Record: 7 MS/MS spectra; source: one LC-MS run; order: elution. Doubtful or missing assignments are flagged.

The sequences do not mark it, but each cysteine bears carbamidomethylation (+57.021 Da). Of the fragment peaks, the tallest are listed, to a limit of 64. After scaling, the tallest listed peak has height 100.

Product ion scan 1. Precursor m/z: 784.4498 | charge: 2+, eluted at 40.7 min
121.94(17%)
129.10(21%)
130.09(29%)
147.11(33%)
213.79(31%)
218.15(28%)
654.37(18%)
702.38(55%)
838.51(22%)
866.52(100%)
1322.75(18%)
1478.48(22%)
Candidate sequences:
1) ARGAAINIVPASTGAAK (90%)
Chemical formula: C67H118N22O21; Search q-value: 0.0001; Order taken from the database: A1-N7, I8-V9, P10-A15
Peak labels:
m/z 129.10: y1-H2O
m/z 130.09: y1-NH3
m/z 147.11: y1
m/z 218.15: y2
m/z 654.37: b7
m/z 702.38: y8
m/z 866.52: b9
m/z 1322.75: y15-H2O

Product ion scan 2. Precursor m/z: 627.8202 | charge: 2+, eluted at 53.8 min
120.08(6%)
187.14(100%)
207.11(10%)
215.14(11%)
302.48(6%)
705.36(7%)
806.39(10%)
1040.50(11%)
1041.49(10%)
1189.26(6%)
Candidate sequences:
1) TISFTGSTEVGR (90%)
Chemical formula: C53H87N15O20; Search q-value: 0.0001; Order taken from the database: T1-I2, S3-F4, G6-R12
Peak labels:
m/z 120.08: imm F
m/z 187.14: a2
m/z 215.14: b2
m/z 705.36: y7
m/z 806.39: y8
m/z 1040.50: y10

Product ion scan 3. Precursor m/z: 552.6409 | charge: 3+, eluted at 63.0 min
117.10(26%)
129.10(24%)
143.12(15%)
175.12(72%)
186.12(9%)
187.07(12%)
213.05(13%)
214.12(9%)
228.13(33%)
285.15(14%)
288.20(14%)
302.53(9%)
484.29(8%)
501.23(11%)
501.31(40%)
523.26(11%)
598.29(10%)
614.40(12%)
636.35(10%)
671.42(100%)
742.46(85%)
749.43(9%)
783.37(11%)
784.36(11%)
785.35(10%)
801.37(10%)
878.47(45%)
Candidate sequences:
1) QATKDAGEIAGLNVLR (90%)
Chemical formula: C70H122N22O24; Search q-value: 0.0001; Order taken from the database: Q1-E8, N13-V14
Peak labels:
m/z 175.12: y1
m/z 186.12: int NV-CO
m/z 187.07: int DA
m/z 214.12: int NV
m/z 228.13: int LN
m/z 285.15: int GLN
m/z 288.20: y2
m/z 484.29: y4-NH3
m/z 501.31: y4
m/z 598.29: b6-NH3
m/z 614.40: y5
m/z 671.42: y6
m/z 742.46: y7
m/z 783.37: b8-H2O
m/z 784.36: b8-NH3
m/z 801.37: b8

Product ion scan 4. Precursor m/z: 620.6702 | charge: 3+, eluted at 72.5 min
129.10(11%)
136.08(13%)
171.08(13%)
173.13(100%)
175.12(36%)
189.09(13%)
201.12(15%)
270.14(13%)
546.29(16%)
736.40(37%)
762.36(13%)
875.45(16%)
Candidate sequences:
1) TSVLGSDILVITDHHPR (90%)
Chemical formula: C81H134N24O26; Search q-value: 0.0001; Order taken from the database: T1-S2, V3-V10, T12-D13, H14-P16
Peak labels:
m/z 171.08: b2-H2O
m/z 175.12: y1
m/z 189.09: b2
m/z 270.14: b3-H2O
m/z 546.29: y4
m/z 762.36: y6
m/z 875.45: y7

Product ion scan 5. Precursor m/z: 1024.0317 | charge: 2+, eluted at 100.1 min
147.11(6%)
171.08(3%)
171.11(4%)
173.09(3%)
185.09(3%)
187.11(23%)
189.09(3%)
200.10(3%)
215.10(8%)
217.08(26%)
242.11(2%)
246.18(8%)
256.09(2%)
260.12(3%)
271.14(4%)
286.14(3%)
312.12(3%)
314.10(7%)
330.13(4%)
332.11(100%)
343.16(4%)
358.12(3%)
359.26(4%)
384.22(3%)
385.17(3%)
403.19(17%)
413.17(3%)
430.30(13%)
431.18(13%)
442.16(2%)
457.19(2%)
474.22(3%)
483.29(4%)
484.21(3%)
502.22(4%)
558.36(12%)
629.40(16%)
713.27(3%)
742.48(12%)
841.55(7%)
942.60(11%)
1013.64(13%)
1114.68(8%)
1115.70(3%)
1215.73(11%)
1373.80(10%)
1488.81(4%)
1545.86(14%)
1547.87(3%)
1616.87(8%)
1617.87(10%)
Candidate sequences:
1) TDDVAGDGTTTATVLAQALVK (99%)
Chemical formula: C86H147N23O34; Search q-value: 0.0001; Order taken from the database: T1-D2, G8-T9
Peak labels:
m/z 147.11: y1
m/z 171.11: int VA
m/z 173.09: int TA
m/z 187.11: int DV-CO
m/z 189.09: a2
m/z 200.10: int AQ
m/z 215.10: int DV
m/z 217.08: b2
m/z 242.11: int GTT-H2O
m/z 246.18: y2
m/z 260.12: int GTT
m/z 271.14: int AQA
m/z 286.14: int DVA
m/z 314.10: b3-H2O
m/z 330.13: int DDV
m/z 332.11: b3
m/z 343.16: int DVAG
m/z 359.26: y3
m/z 384.22: int LAQA
m/z 413.17: b4-H2O
m/z 430.30: y4
m/z 431.18: b4
m/z 474.22: a5
m/z 484.21: b5-H2O
m/z 502.22: b5
m/z 558.36: y5
m/z 629.40: y6
m/z 713.27: b8-H2O
m/z 742.48: y7
m/z 841.55: y8
m/z 942.60: y9
m/z 1013.64: y10
m/z 1114.68: y11
m/z 1215.73: y12
m/z 1373.80: y14
m/z 1488.81: y15
m/z 1545.86: y16
m/z 1616.87: y17
m/z 1617.87: y17 iso1

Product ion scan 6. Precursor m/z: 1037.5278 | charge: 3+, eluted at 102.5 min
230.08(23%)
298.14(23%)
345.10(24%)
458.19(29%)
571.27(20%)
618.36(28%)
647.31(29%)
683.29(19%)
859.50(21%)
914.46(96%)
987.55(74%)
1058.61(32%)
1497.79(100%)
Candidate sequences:
1) LDDNLEPLGPGTYLDPEAAAAGAAAVASQGKK (60%)
Peak labels:
m/z 230.08: int DN
m/z 298.14: int PEA
m/z 345.10: int DDN
m/z 458.19: b4
m/z 571.27: b5
m/z 618.36: y6
m/z 683.29: b6-NH3
m/z 859.50: y9
m/z 987.55: y11
m/z 1058.61: y12
m/z 1497.79: y17

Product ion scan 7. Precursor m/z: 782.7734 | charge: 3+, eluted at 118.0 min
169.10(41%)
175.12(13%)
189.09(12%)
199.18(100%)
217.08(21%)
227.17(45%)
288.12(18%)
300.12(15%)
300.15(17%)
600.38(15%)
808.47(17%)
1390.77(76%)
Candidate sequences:
1) LLSETEGIIPAIETAHALAGALR (60%)
Peak labels:
m/z 169.10: int PA
m/z 175.12: y1
m/z 189.09: int SE-CO
m/z 199.18: a2
m/z 217.08: int SE
m/z 227.17: b2
m/z 288.12: int TEG
m/z 300.15: int EGI
m/z 600.38: y6
m/z 808.47: y8
m/z 1390.77: y14

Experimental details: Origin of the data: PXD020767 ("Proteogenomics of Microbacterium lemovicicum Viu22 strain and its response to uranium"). The sample material stems from Microbacterium sp. LEw-1055. Sample conditions: strain: Viu22. Enzyme: trypsin. The spectra were recorded on Q Exactive HF.